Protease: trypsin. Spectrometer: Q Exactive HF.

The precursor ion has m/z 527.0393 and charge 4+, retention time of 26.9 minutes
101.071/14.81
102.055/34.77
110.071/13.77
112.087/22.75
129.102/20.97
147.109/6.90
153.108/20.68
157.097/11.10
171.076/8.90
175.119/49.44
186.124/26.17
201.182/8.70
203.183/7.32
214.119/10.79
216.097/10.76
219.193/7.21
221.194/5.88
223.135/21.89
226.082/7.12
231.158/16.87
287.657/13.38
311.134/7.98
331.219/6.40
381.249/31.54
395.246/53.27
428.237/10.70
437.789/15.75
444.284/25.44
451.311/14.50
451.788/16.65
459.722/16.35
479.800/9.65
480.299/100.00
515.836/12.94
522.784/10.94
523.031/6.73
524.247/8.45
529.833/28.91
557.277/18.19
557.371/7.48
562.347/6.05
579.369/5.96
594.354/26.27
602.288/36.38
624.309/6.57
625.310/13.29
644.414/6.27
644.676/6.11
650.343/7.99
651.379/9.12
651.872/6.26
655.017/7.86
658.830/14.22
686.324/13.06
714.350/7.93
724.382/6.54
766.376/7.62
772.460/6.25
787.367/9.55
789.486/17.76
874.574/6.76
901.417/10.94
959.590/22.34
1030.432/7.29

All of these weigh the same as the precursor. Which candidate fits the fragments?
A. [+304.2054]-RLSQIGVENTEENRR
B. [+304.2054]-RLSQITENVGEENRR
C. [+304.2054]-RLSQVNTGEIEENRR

A, i.e. [+304.2054]-RLSQIGVENTEENRR. The number of matched b and y ions is 18 for A, 11 for B and 9 for C.

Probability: 99%
Peak assignments:
480.30	b6++
395.25	b4++
175.12	y1
602.29	y10++
102.06	E immonium
529.83	b7++
594.35	b8++
112.09	R-NH3 immonium
959.59	b6
223.14	y3++
129.10	int(GV-CO)
557.28	y4-NH3
789.49	b4
231.16	b1++
451.79	b5++
459.72	y7++
101.07	Q immonium
658.83	y11++
287.66	y4++
686.32	y5-NH3
157.10	int(GV)
522.78	prec-NH3++++
901.42	y7-NH3
216.10	int(SQ)
428.24	y3-NH3
787.37	y6-NH3
651.38	b9++
524.25	y8++
714.35	y12-NH3++
766.38	y13++
557.37	b2-NH3
523.03	prec-NH3++++ isotope
331.22	y2
772.46	b4-NH3